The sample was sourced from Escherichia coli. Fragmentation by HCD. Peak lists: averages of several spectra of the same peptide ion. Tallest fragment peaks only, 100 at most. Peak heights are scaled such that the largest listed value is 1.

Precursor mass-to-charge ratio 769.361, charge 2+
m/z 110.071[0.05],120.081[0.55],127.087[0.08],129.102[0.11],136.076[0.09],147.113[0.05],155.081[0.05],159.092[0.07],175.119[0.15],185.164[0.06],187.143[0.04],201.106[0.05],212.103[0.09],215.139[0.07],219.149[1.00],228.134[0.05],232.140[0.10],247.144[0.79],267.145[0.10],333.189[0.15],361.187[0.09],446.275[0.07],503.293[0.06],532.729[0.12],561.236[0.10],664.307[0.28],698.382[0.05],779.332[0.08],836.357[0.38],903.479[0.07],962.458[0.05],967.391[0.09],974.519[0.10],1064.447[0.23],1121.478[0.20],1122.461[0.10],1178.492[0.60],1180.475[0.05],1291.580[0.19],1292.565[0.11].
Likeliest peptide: FVIGGPMGDC(+58.01)GLTGR
P(correct): 0.99
Monoisotopic mass: 1536.7065 Da
Bonds covered: 13 of 14
From protein: S-adenosylmethionine synthase (metK, P0A817)
Species: Escherichia coli
Order taken from the database: F1-V2
Assignments: 219.149 (a2), 247.144 (b2), 1178.492 (y12), 120.081 (immonium F), 836.357 (y8), 664.307 (y6), 1064.447 (y10), 1121.478 (y11), 1291.580 (y13), 175.119 (y1), 333.189 (y3), 532.729 (y10++), 1292.565 (y13 isotope), 232.140 (y2), 561.236 (y11++), 967.391 (y9), 212.103 (internal-GGP), 779.332 (y7), 127.087 (internal-GP-CO), 446.275 (y4), 215.139 (internal-LT), 503.293 (y5), 155.081 (internal-GP), 228.134 (internal-IGG), 187.143 (internal-LT-CO)